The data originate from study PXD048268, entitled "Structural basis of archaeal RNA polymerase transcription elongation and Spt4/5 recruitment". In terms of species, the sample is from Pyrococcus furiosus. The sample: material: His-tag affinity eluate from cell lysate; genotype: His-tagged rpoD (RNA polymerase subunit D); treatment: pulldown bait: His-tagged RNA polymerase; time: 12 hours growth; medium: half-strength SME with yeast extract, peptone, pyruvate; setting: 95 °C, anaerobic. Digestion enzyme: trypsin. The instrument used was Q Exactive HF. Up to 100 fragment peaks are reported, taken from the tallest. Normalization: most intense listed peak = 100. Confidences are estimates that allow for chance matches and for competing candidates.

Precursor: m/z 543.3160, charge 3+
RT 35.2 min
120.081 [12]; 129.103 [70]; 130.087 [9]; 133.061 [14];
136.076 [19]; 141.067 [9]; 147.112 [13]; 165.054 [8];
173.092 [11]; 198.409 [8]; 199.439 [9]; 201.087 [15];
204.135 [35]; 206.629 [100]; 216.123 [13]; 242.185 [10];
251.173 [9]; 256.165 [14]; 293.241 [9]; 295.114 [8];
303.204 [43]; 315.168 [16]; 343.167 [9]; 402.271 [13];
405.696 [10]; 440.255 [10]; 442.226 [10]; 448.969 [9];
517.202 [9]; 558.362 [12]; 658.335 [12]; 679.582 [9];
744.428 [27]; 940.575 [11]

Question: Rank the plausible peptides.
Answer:
1) AELKDTILGEGVVVGK [high, 99%]

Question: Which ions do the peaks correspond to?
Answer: 147.112 (y(1)); 204.135 (y(2)); 303.204 (y(3)); 402.271 (y(4)); 251.173 (y(5)²⁺); 558.362 (y(6)); 744.428 (y(8)); 201.087 (b(2)); 658.335 (b(6)); 129.103 (y(1)-H2O); 130.087 (y(1)-NH3); 173.092 (a(2)); 256.165 (int(GVV))

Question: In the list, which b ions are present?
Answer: b2 and b6.

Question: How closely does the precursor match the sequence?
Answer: With a calculated m/z of 543.3137, the error comes to +4.3 ppm.